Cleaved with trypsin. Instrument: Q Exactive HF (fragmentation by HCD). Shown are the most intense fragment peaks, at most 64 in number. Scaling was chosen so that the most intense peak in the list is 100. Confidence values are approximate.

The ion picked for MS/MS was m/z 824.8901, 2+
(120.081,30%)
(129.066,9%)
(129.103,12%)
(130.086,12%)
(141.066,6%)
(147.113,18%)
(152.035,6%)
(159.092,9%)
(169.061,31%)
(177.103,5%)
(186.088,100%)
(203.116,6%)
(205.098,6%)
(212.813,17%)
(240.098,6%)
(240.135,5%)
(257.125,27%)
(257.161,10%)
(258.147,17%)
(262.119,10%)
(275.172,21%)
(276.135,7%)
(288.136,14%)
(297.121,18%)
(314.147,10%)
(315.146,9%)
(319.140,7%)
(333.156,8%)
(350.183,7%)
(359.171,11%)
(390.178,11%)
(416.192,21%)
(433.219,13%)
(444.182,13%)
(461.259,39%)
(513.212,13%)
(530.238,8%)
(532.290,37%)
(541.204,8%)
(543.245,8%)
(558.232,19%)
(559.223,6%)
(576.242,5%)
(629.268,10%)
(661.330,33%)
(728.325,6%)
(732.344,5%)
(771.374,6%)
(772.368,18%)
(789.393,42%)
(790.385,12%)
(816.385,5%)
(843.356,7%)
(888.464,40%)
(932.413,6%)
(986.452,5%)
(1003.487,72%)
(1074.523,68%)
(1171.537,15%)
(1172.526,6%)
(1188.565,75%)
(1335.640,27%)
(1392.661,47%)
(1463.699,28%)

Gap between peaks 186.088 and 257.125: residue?
A difference of 71.037 is observed; it matches alanine (A), residue mass 71.037.

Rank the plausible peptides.
GQAGFNADVQEAWQK
Posterior probability: 99%
Competing matches: none close

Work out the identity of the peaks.
y_1 (147.113) | y_2 (275.172) | y_4 (532.290) | y_5 (661.330) | y_6 (789.393) | y_7 (888.464) | y_8 (1003.487) | y_9 (1074.523) | y_10 (1188.565) | y_11 (1335.640) | y_12 (1392.661) | y_13 (1463.699) | y_13^2+ (732.344) | b_2 (186.088) | b_3 (257.125) | b_4 (314.147) | y_1-H2O (129.103) | y_1-NH3 (130.086) | y_2-H2O (257.161) | y_2-NH3 (258.147) | y_6-H2O (771.374) | y_6-NH3 (772.368) | y_8-NH3 (986.452) | y_10-NH3 (1171.537) | b_2-NH3 (169.061) | b_3-NH3 (240.098) | b_4-NH3 (297.121) | b_5-NH3 (444.182) | b_6-NH3 (558.232) | b_7-NH3 (629.268) | b_9-NH3 (843.356) | prec-NH3^2+ (816.385) | int. AG (129.066) | int. GF-CO (177.103) | int. GF (205.098) | int. FN (262.119) | int. AGF (276.135) | int. WQ (315.146) | int. GFN (319.140) | int. FNA (333.156) | int. AGFN (390.178) | immonium F (120.081) | immonium W (159.092)